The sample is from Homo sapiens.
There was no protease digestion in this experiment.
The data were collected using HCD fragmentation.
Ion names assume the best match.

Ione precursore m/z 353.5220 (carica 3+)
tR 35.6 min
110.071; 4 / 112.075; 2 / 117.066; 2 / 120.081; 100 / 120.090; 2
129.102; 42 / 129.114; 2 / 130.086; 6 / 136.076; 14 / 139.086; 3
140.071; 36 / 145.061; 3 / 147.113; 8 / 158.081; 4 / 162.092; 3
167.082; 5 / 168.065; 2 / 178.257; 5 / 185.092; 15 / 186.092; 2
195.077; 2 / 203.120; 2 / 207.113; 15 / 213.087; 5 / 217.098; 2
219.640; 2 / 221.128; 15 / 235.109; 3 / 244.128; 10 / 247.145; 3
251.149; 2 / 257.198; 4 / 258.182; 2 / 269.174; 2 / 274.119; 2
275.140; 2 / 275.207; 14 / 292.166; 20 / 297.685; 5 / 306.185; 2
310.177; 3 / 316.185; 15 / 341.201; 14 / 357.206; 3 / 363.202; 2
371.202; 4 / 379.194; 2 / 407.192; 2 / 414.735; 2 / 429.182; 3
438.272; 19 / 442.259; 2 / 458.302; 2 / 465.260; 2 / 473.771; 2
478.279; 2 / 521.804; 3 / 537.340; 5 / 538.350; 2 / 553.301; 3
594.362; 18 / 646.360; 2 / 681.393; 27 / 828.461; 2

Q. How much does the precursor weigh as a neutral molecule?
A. 1057.544 Da, found by subtracting 1.00728 from the m/z and multiplying the difference by 3.

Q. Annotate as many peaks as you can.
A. y1 (147.113), y2 (275.207), y3 (438.272), y3++ (219.640), y4 (537.340), y4++ (269.174), y5 (594.362), y5++ (297.685), y6 (681.393), y6++ (341.201), y7 (828.461), y7++ (414.735), y8++ (465.260), y1-H2O (129.102), y1-NH3 (130.086), y2-H2O (257.198), y2-NH3 (258.182), b2-H2O (213.087), SG-CO internal (117.066), SG internal (145.061), FS-CO internal (207.113), FS-H2O internal (217.098), FS internal (235.109), SGV internal (244.128), YK internal (292.166), SGVY internal (407.192), Imm-F (120.081), Imm-Y (136.076)

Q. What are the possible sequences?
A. ETFSGVYKK
Confidence: very strong, 99%

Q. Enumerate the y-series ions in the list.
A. y1, y2, y3, y4, y5, y6, y7 and y8.

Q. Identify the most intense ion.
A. For m/z 120.081, the assignment is Imm-F: the immonium ion of phenylalanine.